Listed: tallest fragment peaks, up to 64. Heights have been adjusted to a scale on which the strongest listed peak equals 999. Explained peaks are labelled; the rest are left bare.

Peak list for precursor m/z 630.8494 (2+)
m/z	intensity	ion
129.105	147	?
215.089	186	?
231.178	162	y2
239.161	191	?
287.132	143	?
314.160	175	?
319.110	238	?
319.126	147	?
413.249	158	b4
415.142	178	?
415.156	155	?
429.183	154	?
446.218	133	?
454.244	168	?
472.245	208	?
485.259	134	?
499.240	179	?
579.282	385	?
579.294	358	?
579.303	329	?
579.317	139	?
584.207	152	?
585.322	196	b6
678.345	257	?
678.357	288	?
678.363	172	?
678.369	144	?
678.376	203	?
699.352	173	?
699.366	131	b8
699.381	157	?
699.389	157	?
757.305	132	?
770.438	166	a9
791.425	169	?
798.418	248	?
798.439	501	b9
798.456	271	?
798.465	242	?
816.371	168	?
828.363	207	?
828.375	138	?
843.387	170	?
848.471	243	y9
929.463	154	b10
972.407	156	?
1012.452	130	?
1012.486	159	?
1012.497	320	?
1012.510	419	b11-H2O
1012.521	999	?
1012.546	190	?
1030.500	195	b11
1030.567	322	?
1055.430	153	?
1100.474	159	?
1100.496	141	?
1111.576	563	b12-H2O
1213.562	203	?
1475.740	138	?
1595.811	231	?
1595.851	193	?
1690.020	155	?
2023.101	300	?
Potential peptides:
1. LGIETAGGVMTVL, 0.99
PTMs: none
Calculated monoisotopic mass: 1259.6795 Da
Backbone bonds with an ion: 6 of 12
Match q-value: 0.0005
Source protein: Heat shock cognate 71 kDa protein (HSPA8, P11142)
Residues: 401-413
Protein's organism: Homo sapiens

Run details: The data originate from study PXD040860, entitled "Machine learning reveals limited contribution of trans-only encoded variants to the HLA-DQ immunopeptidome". The sample was taken from Homo sapiens. Sample conditions: run type: fraction series; strain: IHW09090; material: HLA-homozygous B lymphoblastoid cells; medium: RPMI with 15% fetal bovine serum and sodium pyruvate; extract: HLA-DQ-bound peptides (SPVL3 antibody affinity eluate); fraction: RP-HPLC fraction 25. No protease was added before measurement. Instrument = TripleTOF 5600.